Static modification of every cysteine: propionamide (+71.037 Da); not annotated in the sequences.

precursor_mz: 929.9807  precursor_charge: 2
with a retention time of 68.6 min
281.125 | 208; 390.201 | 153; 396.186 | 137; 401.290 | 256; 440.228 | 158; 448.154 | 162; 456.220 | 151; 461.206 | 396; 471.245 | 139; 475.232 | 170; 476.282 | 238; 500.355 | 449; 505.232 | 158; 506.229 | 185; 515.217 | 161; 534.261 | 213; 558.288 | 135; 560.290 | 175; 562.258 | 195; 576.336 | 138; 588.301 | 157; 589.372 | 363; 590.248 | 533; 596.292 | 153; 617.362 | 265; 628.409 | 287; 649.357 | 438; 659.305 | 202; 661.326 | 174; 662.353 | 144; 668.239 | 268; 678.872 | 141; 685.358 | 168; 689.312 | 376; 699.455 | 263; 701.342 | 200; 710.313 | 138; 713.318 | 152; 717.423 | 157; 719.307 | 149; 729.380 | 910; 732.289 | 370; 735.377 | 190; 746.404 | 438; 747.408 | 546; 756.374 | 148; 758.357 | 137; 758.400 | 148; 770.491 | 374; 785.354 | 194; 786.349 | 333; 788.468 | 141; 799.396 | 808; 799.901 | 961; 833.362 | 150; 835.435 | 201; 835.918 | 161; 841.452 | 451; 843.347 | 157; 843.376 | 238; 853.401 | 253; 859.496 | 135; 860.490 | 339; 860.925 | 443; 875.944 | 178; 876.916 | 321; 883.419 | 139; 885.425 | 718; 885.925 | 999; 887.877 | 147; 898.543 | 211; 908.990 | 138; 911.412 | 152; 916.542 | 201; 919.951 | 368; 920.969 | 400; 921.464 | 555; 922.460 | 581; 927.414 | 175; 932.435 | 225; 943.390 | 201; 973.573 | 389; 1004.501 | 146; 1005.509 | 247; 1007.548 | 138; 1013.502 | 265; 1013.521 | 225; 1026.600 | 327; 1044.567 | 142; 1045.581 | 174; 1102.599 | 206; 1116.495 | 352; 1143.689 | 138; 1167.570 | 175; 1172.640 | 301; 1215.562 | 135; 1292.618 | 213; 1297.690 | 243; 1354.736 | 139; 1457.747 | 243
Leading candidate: FLEDGPCQQAAQVLIR
Confidence: firm
Mods: only the fixed ones; Theoretical neutral mass: 1857.9407 Da; Precursor mass error: +3.3 ppm; Intensity explained: 23%; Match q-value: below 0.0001; Organism: Homo sapiens; Precursor neutral mass: 1857.947 Da; Order taken from the database: F1-L2, L14-R16
Peak labels: 401.290 -> y3; 500.355 -> y4; 628.409 -> y5; 699.455 -> y6; 770.491 -> y7; 898.543 -> y8; 1026.600 -> y9; 1297.690 -> y11; 649.357 -> y11²⁺; 1354.736 -> y12; 735.377 -> y13²⁺; 799.901 -> y14²⁺; 390.201 -> b3; 505.232 -> b4; 562.258 -> b5; 659.305 -> b6; 833.362 -> b7; 943.390 -> b8-H2O; 920.969 -> precursor-H2O²⁺; 921.464 -> precursor-NH3²⁺

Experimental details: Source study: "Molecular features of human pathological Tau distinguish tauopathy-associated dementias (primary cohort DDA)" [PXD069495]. The sample was sourced from Homo sapiens. Sample conditions: material: cerebral cortex; clinical group: chronic traumatic encephalopathy; extract: sarkosyl-insoluble fraction. Protease used: trypsin. These spectra were measured on timsTOF Pro.